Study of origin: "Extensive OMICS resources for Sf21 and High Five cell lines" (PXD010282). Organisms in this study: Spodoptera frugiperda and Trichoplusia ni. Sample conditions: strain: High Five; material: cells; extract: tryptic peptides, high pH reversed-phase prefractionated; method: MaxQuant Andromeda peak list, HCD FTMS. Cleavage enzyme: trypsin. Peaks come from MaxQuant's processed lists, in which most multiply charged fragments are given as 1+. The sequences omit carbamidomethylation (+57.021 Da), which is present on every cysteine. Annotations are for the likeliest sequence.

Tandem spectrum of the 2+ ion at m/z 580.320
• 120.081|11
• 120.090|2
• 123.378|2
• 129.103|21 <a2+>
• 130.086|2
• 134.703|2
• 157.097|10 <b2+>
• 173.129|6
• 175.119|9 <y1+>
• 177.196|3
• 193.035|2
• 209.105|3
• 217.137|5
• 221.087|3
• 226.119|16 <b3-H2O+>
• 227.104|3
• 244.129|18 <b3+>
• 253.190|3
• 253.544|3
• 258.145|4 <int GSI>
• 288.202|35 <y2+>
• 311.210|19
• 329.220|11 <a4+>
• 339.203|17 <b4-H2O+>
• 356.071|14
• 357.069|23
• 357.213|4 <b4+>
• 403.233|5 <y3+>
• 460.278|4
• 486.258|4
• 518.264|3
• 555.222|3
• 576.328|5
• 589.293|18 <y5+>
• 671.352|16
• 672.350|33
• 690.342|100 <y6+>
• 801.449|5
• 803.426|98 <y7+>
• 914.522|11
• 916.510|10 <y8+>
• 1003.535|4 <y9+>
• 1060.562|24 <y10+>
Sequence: VGSIITADDLR
Probability: 0.99
Backbone bonds with an ion: 9 of 10; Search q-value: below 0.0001; From protein: Glutathione hydrolase 1 proenzyme-like isoform X1 (LOC113500344, A0A7E5W8D3); Protein positions: 319-329; Taxon: Trichoplusia ni; Observed mass: 1158.625 Da